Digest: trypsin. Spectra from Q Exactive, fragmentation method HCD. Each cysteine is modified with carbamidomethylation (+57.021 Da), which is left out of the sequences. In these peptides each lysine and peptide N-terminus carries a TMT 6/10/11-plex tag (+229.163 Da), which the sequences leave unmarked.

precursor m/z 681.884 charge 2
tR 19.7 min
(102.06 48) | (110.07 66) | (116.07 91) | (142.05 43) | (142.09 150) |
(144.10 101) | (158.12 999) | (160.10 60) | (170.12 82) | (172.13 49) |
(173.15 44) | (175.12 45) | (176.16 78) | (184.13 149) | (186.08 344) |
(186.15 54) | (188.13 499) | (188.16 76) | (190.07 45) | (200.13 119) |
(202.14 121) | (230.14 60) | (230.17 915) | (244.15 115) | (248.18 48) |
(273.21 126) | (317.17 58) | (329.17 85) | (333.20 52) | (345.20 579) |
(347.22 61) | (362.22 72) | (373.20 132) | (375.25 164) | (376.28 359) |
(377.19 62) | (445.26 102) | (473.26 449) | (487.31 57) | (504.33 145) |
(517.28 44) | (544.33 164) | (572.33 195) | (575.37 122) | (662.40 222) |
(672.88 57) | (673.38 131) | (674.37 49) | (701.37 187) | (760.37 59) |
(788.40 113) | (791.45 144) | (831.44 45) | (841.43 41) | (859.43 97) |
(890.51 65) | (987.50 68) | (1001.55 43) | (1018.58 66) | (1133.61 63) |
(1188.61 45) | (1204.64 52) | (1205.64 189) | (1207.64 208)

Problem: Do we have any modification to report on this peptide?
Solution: The answer is no.

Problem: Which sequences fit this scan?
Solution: DQVESAQK (very strong, 99%)

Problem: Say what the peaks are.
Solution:
230.17: whole tag
345.20: b1
473.26: b2
376.28: y1
662.40: y4
572.33: b3
701.37: b4
544.33: a3
504.33: y2
791.45: y5
673.38: prec-NH3^2+
575.37: y3
788.40: b5
445.26: a2
859.43: b6
987.50: b7
1018.58: y7
890.51: y6
672.88: prec-H2O^2+
487.31: y2-NH3
102.06: imm. E
831.44: a6
1001.55: y7-NH3
841.43: b6-H2O

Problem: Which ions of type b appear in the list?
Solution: b1, b2, b3, b4, b5, b6 and b7.

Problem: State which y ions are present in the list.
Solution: y1, y2, y3, y4, y5, y6 and y7.